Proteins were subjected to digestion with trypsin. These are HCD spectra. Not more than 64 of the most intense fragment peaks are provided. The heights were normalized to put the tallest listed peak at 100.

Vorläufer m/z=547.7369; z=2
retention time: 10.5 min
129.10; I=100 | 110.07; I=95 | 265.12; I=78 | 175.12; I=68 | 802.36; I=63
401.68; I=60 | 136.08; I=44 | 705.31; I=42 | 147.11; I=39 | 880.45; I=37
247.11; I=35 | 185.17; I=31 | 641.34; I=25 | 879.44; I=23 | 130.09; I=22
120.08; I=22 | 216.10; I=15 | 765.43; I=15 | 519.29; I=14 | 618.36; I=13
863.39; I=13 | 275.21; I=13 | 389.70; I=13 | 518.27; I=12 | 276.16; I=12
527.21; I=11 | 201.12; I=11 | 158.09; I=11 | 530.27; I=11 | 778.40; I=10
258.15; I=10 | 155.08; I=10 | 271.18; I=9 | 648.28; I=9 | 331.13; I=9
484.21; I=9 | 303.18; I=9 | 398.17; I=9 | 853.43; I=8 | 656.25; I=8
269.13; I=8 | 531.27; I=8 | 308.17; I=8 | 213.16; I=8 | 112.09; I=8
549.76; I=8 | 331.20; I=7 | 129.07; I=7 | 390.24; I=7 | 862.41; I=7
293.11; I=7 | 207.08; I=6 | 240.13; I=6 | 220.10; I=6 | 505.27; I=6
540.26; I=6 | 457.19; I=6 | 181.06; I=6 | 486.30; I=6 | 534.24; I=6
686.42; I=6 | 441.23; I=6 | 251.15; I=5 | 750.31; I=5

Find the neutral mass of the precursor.
Applying (m/z − 1.00728) × 2 yields 1093.459 Da.

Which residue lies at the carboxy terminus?
Lysine, i.e. K.

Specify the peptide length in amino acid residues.
9 amino acid residues.

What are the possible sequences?
* EYPGNEEEK, 99%

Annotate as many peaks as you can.
147.11 (y1), 276.16 (y2), 534.24 (y4), 648.28 (y5), 705.31 (y6), 802.36 (y7), 401.68 (y7++), 293.11 (b2), 129.10 (y1-H2O), 130.09 (y1-NH3), 258.15 (y2-H2O), 265.12 (a2), 269.13 (PGN internal), 398.17 (PGNE internal), 527.21 (PGNEE internal), 656.25 (PGNEEE internal), 136.08 (immonium Y)

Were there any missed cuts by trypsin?
There are none.

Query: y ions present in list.
y1, y2, y4, y5, y6 and y7.